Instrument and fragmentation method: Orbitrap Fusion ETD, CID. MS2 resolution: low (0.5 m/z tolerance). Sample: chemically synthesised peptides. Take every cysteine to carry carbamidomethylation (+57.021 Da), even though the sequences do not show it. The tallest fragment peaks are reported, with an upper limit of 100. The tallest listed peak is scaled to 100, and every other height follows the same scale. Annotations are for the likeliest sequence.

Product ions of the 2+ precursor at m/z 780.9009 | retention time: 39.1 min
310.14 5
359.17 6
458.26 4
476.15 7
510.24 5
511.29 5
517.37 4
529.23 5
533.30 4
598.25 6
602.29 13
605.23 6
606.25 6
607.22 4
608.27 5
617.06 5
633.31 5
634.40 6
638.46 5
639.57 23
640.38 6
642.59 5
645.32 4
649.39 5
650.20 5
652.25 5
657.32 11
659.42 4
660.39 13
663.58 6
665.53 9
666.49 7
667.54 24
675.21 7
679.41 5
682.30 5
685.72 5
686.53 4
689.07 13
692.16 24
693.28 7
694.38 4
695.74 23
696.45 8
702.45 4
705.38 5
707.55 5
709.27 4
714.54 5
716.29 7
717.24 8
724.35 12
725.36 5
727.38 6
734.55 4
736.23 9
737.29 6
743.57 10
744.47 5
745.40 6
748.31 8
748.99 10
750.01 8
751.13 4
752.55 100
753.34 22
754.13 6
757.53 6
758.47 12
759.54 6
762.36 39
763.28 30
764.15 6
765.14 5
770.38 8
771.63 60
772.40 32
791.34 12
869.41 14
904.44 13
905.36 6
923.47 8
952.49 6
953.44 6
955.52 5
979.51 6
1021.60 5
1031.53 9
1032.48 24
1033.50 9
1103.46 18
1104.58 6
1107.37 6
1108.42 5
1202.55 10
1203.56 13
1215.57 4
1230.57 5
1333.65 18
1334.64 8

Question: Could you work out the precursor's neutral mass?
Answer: Taking the proton mass 1.00728 off the m/z and then multiplying by 2 gives 1559.787 Da.

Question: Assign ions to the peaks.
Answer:
- b3+, 359.17
- y4+, 476.15
- b5+, 529.23
- y11++, 602.29
- y5+, 605.23
- b6+, 657.32
- y12++, 667.54
- y6-NH3+, 675.21
- y6+, 692.16
- y6+ iso1, 693.28
- b7+, 770.38
- p-H2O++, 771.63
- y7+, 791.34
- b8+, 869.41
- y8+, 904.44
- y8+ iso1, 905.36
- y9+, 1032.48
- y9+ iso1, 1033.50
- y10+, 1103.46
- y10+ iso1, 1104.58
- y11+, 1202.55
- y12+, 1333.65
- y12+ iso1, 1334.64

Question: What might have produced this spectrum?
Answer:
1) VQMVAQLVSEDVDK (prob. 0.99)

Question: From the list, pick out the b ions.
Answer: b3, b5, b6, b7 and b8.